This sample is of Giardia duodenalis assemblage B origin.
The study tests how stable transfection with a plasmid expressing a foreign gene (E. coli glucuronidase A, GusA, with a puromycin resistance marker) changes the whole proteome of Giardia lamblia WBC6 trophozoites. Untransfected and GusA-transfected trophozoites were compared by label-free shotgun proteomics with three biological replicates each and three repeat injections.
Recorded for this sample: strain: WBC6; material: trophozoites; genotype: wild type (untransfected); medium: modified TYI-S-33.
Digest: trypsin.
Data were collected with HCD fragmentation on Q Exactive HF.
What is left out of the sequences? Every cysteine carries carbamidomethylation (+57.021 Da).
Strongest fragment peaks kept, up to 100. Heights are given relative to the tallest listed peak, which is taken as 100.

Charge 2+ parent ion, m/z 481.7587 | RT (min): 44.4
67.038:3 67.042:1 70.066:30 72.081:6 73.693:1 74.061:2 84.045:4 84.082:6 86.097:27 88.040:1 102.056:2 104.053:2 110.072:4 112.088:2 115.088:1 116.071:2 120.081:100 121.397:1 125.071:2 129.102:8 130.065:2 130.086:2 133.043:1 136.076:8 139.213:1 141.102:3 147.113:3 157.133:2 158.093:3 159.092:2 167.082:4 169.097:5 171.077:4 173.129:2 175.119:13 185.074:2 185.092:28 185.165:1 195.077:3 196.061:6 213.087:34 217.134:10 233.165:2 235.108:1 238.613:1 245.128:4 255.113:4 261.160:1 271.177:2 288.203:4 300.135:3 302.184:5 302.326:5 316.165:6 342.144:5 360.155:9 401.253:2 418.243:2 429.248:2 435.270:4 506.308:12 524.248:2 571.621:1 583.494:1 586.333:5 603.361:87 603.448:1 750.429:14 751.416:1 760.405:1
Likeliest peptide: DPFPAFLR, very strong
Modified residues: none
Formula: C47H67N11O11
Calculated mass: 961.5022 Da
Error: +0.7 ppm
Intensity explained: 80%
Backbone bonds with an ion: 6 of 7
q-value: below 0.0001
Order not fixed by the main ion series: D1-P2
Peak assignments:
- 70.066: imm(P)
- 86.097: imm(L/I)
- 88.040: a1
- 112.088: imm(R-17)
- 120.081: imm(F)
- 141.102: int(PA-28)
- 158.093: y1-17
- 169.097: int(PA)
- 175.119: y1
- 185.092: a2
- 195.077: b2-18
- 213.087: b2
- 217.134: int(PF-28)
- 233.165: int(FL-28)
- 245.128: int(PF)
- 261.160: int(FL)
- 271.177: y2-17
- 288.203: y2
- 302.184: y5^2+
- 316.165: int(FPA)
- 342.144: b3-18
- 360.155: b3
- 418.243: y3-17
- 429.248: int(PAFL)
- 435.270: y3
- 506.308: y4
- 586.333: y5-17
- 603.361: y5
- 750.429: y6